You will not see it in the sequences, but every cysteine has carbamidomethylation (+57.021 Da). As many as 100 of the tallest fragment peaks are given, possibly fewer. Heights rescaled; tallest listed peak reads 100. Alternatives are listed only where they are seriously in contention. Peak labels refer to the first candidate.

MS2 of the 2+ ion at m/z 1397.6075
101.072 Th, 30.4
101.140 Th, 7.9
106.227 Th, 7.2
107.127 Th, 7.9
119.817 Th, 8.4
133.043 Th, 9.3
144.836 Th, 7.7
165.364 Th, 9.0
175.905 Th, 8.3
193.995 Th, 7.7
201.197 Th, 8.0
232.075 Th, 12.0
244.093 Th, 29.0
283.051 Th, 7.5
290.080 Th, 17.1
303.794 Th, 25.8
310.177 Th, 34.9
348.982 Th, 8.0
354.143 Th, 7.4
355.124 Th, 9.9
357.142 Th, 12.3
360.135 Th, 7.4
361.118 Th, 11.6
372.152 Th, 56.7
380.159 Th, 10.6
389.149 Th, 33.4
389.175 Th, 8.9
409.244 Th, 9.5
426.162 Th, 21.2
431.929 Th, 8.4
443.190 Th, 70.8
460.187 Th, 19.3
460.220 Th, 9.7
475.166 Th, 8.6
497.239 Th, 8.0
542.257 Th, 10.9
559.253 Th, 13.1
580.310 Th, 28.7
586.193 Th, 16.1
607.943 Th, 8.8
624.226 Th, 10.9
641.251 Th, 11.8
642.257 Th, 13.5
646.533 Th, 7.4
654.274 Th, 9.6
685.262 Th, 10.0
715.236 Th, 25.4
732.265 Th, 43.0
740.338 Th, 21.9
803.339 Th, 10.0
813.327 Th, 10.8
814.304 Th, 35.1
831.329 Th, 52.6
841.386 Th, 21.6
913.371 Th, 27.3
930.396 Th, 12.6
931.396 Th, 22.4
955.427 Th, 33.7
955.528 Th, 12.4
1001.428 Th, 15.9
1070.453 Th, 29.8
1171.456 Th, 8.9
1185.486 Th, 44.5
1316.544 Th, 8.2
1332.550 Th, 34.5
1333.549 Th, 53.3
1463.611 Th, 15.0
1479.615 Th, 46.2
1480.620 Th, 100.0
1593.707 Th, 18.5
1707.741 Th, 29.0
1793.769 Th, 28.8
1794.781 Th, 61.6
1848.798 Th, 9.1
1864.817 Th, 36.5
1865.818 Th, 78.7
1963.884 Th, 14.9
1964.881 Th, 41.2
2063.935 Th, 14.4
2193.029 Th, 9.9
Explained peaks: y2 +YK 310.177, y3 +V 409.244, y5 +GN 580.310, y6 +C 740.338, y7 +T 841.386, y8 +N 955.427, y9 +D 1070.453, y10 +D 1185.486, y11 +F 1332.550, y12 +F 1479.615, y15 +SNI 1793.769, y16 +A 1864.817, y17 +V 1963.884, b2 +NE 244.093, b3 +Q 372.152, b4 +A 443.190, b6 +CE 732.265, b7 +V 831.329, b8 +V 930.396, b9 +A 1001.428, b3-H2O 354.143, b3-NH3 355.124, b4-NH3 426.162, b5-NH3 586.193, b6-NH3 715.236, b7-H2O 813.327, b7-NH3 814.304, b8-NH3 913.371, b15-NH3 1707.741, a7 803.339, int. AC 232.075, int. CE 290.080, int. QAC 360.135, int. ACE 361.118, int. CEV 389.149, int. ACEV 460.187, Q immonium 101.072, C(cam) immonium 133.043, y11 M+1 1333.549, y15 M+1 1794.781, y16 M+1 1865.818
Possible identities:
1) NEQACEVVASNIFFDDNTCGNVYK (near certain)
Chemical formula: C118H176N32O43S2
Calculated monoisotopic mass: 2793.2010 Da
Explained intensity: 69%
Bond coverage: 17 of 23
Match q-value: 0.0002
Protein: Cuticle collagen 1-like (LOC116299669, A0A6P8IDG1)
Location: 227-250

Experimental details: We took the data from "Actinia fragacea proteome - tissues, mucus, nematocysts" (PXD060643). Source species: Actinia fragacea. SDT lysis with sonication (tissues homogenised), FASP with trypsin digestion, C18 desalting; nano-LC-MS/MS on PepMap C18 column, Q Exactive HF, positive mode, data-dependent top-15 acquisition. Sample details: extract: SDT buffer protein extract, trypsin digest. The proteins underwent trypsin digestion. The instrument was Q Exactive HF, and the fragmentation method was HCD.